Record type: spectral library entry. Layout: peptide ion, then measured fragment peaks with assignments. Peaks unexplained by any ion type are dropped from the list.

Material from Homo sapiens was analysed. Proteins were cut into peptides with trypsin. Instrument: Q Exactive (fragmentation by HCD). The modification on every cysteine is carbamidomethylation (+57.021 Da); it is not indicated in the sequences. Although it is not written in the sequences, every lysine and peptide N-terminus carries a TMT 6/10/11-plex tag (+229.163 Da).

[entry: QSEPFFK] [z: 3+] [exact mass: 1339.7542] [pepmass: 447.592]
> 120.081,343 [imm. F]
> 217.133,183 [PF-CO internal]
> 230.170,364 [whole tag]
> 245.128,23 [PF internal]
> 330.234,107 [a1]
> 358.229,372 [b1]
> 376.276,643 [y1]
> 417.266,100 [a2]
> 427.250,178 [b2-H2O]
> 445.261,399 [b2]
> 523.344,836 [y2]
> 546.308,418 [a3]
> 556.292,82 [b3-H2O]
> 574.303,999 [b3]
> 670.411,199 [y3]
> 671.356,56 [b4]
> 767.463,29 [y4]
> 790.429,62 [a5]
> 818.421,18 [b5]
Confidence in the match: high, 99%

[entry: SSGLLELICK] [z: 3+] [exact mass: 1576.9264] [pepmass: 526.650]
> 133.043,21 [imm. C(cam)]
> 199.181,67 [LL-CO internal]
> 215.139,38 [LE-CO internal]
> 227.175,33 [LL internal]
> 230.170,293 [whole tag]
> 243.134,73 [LE internal]
> 260.143,19 [y2-NH3++]
> 268.657,28 [y2++]
> 317.202,55 [b1]
> 376.238,17 [a2]
> 376.276,437 [y1]
> 404.235,38 [b2]
> 433.261,21 [a3]
> 461.256,271 [b3]
> 519.280,16 [y2-NH3]
> 536.307,999 [y2]
> 546.345,257 [a4]
> 574.340,691 [b4]
> 649.391,248 [y3]
> 659.429,45 [a5]
> 687.424,440 [b5]
> 762.475,56 [y4]
> 788.473,118 [a6]
> 816.467,770 [b6]
> 873.508,14 [y5-H2O]
> 891.518,15 [y5]
> 901.557,21 [a7]
> 929.550,104 [b7]
Confidence in the match: high, 99%

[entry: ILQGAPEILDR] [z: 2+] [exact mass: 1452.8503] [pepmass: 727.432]
> 158.092,59 [y1-NH3]
> 175.119,572 [y1]
> 199.108,61 [PE-CO internal]
> 227.103,200 [PE internal]
> 229.118,25 [LD internal]
> 230.170,999 [whole tag]
> 273.120,57 [y2-NH3]
> 315.259,317 [a1]
> 340.187,111 [PEI internal]
> 343.254,403 [b1]
> 403.230,29 [y3]
> 428.345,32 [a2]
> 456.339,180 [b2]
> 516.314,142 [y4]
> 556.403,24 [a3]
> 568.298,68 [PEILD internal]
> 584.396,138 [b3]
> 641.419,186 [b4]
> 684.460,85 [a5]
> 712.455,332 [b5]
> 725.381,66 [y6-NH3]
> 742.411,111 [y6]
> 813.445,32 [y7]
> 870.471,171 [y8]
> 910.557,29 [a7]
> 938.550,221 [b7]
> 981.503,83 [y9-NH3]
> 998.529,125 [y9]
> 1111.610,370 [y10]
> 1279.743,63 [b10]
Confidence in the match: high, 99%

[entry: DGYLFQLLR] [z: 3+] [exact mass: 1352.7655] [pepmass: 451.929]
> 120.081,673 [imm. F]
> 158.092,67 [y1-NH3]
> 175.119,481 [y1]
> 214.155,87 [QL-CO internal]
> 230.170,45 [whole tag]
> 233.165,51 [LF-CO internal]
> 242.150,71 [QL internal]
> 261.160,21 [LF internal]
> 271.176,162 [y2-NH3]
> 276.134,258 [FQ internal]
> 288.203,129 [y2]
> 355.233,21 [QLL internal]
> 384.261,88 [y3-NH3]
> 389.219,106 [LFQ internal]
> 401.287,249 [y3]
> 511.336,106 [y4-H2O]
> 512.318,166 [y4-NH3]
> 529.346,565 [y4]
> 537.287,493 [a3]
> 547.271,74 [b3-H2O]
> 565.282,999 [b3]
> 650.370,50 [a4]
> 659.390,23 [y5-NH3]
> 676.414,523 [y5]
> 678.366,110 [b4]
> 789.497,74 [y6]
Confidence in the match: high, 99%